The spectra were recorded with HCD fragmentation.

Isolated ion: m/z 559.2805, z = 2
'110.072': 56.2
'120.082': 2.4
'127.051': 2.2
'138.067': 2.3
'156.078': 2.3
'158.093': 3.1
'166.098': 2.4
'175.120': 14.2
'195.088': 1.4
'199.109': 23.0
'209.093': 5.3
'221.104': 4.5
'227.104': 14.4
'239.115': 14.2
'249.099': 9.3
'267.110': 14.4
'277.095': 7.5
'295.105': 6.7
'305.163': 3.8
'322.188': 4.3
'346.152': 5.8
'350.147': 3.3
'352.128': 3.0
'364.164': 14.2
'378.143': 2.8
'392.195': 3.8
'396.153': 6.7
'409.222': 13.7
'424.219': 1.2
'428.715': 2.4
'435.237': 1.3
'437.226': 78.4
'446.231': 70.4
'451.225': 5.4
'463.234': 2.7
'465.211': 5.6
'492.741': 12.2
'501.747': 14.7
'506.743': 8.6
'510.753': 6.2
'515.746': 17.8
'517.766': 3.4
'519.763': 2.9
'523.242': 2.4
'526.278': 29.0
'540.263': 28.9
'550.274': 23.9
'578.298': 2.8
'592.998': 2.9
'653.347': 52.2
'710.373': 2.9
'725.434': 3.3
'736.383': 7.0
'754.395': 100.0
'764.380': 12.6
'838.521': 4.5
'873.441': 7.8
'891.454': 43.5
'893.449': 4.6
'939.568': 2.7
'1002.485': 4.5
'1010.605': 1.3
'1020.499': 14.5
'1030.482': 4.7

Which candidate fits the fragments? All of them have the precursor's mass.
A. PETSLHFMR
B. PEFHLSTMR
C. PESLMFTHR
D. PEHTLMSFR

Best fit: D

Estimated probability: 0.99
Assignments: {"754.40": "y6+", "437.23": "y7-H2O++", "446.23": "y7++", "110.07": "imm(H)", "653.35": "y5+", "891.45": "y7+", "540.26": "y4+", "550.27": "prec-H2O++", "199.11": "a2+", "501.75": "y8-H2O++", "1020.50": "y8+", "227.10": "b2+", "267.11": "int EH", "175.12": "y1+", "239.12": "int HT", "364.16": "b3+", "409.22": "y3+", "249.10": "int EH-H2O", "873.44": "y7-H2O+", "736.38": "y6-H2O+", "510.75": "y8++", "346.15": "b3-H2O+", "465.21": "b4+", "209.09": "b2-H2O+", "221.10": "int HT-H2O", "1002.49": "y8-H2O+", "322.19": "y2+", "392.20": "y3-NH3+", "305.16": "y2-NH3+", "158.09": "y1-NH3+", "578.30": "b5+", "120.08": "imm(F)"}